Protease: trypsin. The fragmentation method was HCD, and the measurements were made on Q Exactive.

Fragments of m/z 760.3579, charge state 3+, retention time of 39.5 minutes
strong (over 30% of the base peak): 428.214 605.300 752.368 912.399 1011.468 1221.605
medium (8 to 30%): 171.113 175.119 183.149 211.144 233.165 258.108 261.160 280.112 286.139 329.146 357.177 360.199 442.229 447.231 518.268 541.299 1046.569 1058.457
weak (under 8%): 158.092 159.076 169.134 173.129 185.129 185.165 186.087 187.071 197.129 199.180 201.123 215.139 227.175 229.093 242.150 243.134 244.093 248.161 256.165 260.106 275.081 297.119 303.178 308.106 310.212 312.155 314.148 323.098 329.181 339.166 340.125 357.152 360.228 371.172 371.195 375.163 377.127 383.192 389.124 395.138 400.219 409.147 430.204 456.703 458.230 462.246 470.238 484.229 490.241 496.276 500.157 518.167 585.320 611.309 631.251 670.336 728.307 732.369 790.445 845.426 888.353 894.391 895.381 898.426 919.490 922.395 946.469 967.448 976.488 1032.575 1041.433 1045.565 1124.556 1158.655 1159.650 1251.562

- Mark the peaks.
  175.119 -> y1+, 303.178 -> y3+, 360.199 -> y4+, 447.231 -> y5+, 518.268 -> y6+, 605.300 -> y7+, 752.368 -> y8+, 912.399 -> y9+, 456.703 -> y9++, 1011.468 -> y10+, 1124.556 -> y11+, 1221.605 -> y12+, 611.309 -> y12++, 171.113 -> b2+, 286.139 -> b3+, 357.177 -> b4+, 428.214 -> b5+, 541.299 -> b6+, 670.336 -> b7+, 898.426 -> b9+, 1058.457 -> b10+, 158.092 -> y1-NH3+, 430.204 -> y5-NH3+, 894.391 -> y9-H2O+, 895.381 -> y9-NH3+, 339.166 -> b4-H2O+, 1041.433 -> b10-NH3+, 1251.562 -> b12-NH3+, 329.181 -> a4+, 400.219 -> a5+, 159.076 -> SA internal, 183.149 -> PL-CO internal, 185.129 -> AI internal, 186.087 -> GGA internal, 187.071 -> DA internal, 211.144 -> PL internal, 215.139 -> IE-CO internal, 229.093 -> NN internal, 243.134 -> IE internal, 244.093 -> EN internal, 256.165 -> AAI internal, 258.108 -> DAA internal, 260.106 -> VC[+57.0215] internal, 275.081 -> NC[+57.0215] internal, 280.112 -> C[+57.0215]F-CO internal, 308.106 -> C[+57.0215]F internal, 310.212 -> PLV internal, 371.172 -> C[+57.0215]PL internal, 371.195 -> DAAI internal, 377.127 -> C[+57.0215]FS-H2O internal, 389.124 -> NNC[+57.0215] internal, 395.138 -> C[+57.0215]FS internal, 518.167 -> ENNC[+57.0215] internal

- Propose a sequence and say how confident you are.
  AVDAAIENNC[+57.0215]PLVC[+57.0215]FSASGGAR
Confidence in the match: very strong, 99%